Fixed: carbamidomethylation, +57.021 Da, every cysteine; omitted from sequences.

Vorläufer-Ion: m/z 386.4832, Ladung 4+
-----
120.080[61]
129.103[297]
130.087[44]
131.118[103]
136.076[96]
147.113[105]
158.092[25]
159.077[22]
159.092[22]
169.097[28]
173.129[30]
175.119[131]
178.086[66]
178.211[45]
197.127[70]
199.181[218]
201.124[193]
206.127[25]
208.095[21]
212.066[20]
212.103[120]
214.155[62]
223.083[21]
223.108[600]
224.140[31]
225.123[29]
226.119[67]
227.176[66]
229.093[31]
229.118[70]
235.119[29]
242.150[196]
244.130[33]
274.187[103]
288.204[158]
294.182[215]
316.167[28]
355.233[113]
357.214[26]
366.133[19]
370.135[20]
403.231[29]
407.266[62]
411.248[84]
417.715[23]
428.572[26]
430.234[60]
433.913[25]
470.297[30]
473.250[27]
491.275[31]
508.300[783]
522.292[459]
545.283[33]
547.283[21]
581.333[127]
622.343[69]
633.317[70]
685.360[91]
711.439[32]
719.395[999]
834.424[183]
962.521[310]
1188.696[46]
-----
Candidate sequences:
1. LLQLIKDPNPHVR | 0.99
Modified residues: none
Molecular formula: C70H119N21O18
Calculated monoisotopic mass: 1541.9042 Da
Precursor error: -0.3 ppm
Protein: Maestro heat-like repeat-containing protein family member 1 (LOC113506907, A0A7E5WZ73)
Residues: 1618-1630
Measured neutral mass: 1541.904 Da
Fragment matches: 158.092 [y1-NH3] | 175.119 [y1] | 199.181 [a2] | 206.127 [y3^2] | 212.103 [PN internal] | 214.155 [LQ-CO internal] | 227.176 [b2] | 235.119 [PH internal] | 242.150 [LQ internal] | 244.130 [KD internal] | 274.187 [y2] | 355.233 [b3] | 357.214 [IKD internal] | 411.248 [y3] | 417.715 [y7^2] | 470.297 [LIKD internal] | 473.250 [y8-NH3^2] | 491.275 [y4-NH3] | 508.300 [y4] | 545.283 [PNPHV internal] | 622.343 [y5] | 719.395 [y6] | 834.424 [y7] | 962.521 [y8] | 1188.696 [y10]

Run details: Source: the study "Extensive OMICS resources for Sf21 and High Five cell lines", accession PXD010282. Species in the dataset: Spodoptera frugiperda and Trichoplusia ni. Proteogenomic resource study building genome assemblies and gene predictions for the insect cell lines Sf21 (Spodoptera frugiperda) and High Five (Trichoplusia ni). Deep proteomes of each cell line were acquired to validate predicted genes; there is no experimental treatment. Sample conditions: strain: High Five; material: cells; extract: tryptic peptides, high pH reversed-phase prefractionated; method: MaxQuant Andromeda peak list, HCD FTMS. Protease for the digest: trypsin. Fragment peaks have been charge-reduced to 1+ wherever their charge could be determined.